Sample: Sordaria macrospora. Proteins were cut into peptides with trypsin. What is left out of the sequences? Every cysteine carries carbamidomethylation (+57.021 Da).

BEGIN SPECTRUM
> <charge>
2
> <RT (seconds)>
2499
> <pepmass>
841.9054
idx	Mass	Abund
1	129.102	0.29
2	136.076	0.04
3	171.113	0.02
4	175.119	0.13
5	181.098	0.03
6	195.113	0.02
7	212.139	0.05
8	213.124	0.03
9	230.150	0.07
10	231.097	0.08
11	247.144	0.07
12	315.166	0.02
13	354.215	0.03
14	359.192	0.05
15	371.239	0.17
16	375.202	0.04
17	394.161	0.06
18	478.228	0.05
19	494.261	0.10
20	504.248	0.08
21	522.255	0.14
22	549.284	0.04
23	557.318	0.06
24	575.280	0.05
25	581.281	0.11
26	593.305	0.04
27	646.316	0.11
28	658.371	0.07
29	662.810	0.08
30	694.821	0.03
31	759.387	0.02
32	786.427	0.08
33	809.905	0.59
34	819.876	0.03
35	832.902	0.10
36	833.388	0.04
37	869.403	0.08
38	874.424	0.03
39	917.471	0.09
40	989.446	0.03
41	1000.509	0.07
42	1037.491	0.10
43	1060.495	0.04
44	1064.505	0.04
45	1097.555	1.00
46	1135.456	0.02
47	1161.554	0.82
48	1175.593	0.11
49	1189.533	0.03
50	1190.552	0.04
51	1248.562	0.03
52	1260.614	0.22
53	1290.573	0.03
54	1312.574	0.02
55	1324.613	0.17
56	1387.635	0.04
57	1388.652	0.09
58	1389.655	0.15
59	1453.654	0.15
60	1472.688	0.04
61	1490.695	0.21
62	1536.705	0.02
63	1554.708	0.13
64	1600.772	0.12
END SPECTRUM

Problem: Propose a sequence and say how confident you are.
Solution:
* KTEYPM(+15.99)MQTWPVR - strong
* KTEYPMM(+15.99)QTWPVR - very weak
Positional isomers that this scan does not fully resolve.

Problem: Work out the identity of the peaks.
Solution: 136.08 (imm(Y)) | 175.12 (y1) | 212.14 (b2-H2O) | 213.12 (b2-NH3) | 230.15 (b2) | 231.10 (internal TE) | 354.22 (y3-NH3) | 359.19 (b3) | 371.24 (y3) | 394.16 (internal TEY) | 494.26 (a4) | 504.25 (b4-H2O) | 522.26 (b4) | 549.28 (y9-CH4SO++) | 557.32 (y4) | 581.28 (y9++) | 658.37 (y5) | 662.81 (y10++) | 786.43 (y6) | 809.91 (prec-CH4SO++) | 832.90 (prec-H2O++) | 833.39 (prec-NH3++) | 917.47 (y7) | 1000.51 (y8-CH4SO) | 1064.51 (y8) | 1097.56 (y9-CH4SO) | 1161.55 (y9) | 1260.61 (y10-CH4SO) | 1312.57 (b10) | 1324.61 (y10) | 1389.66 (y11-CH4SO) | 1453.65 (y11) | 1490.70 (b12-H2O) | 1536.71 (y12-H2O) | 1554.71 (y12)

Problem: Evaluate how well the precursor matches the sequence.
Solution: The calculated m/z equals 841.9051; accordingly, the error equals +0.4 ppm.